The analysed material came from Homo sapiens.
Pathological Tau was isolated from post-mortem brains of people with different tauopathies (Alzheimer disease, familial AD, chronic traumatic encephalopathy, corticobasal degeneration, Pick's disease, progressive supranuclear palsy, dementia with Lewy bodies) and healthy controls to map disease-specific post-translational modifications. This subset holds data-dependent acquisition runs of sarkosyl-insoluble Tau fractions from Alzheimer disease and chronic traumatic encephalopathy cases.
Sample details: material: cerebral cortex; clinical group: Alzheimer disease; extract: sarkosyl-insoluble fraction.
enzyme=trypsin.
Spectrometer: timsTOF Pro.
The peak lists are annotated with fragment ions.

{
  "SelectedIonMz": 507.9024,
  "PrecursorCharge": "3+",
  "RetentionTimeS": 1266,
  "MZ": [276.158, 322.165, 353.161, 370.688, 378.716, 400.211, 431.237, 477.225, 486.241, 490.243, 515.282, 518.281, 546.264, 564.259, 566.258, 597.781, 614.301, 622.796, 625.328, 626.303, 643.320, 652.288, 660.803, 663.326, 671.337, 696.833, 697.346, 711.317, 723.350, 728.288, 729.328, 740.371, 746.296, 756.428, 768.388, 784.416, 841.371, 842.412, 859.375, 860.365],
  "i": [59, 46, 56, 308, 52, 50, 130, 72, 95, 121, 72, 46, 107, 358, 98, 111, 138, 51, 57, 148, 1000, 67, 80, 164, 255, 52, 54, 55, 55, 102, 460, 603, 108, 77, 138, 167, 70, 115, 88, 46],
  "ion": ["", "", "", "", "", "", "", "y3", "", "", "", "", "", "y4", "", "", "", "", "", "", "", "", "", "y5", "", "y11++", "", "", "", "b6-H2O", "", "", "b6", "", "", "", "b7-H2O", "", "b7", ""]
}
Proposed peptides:
1) EDDRETLVSQC[Propionamide]R: very likely
Mods: propionamide on C11; Elemental formula: C59H100N20O25S; Share of listed intensity explained: 17%; Measured neutral mass: 1520.685 Da; Order not shown by the fragments: D2-T6, Q10-R12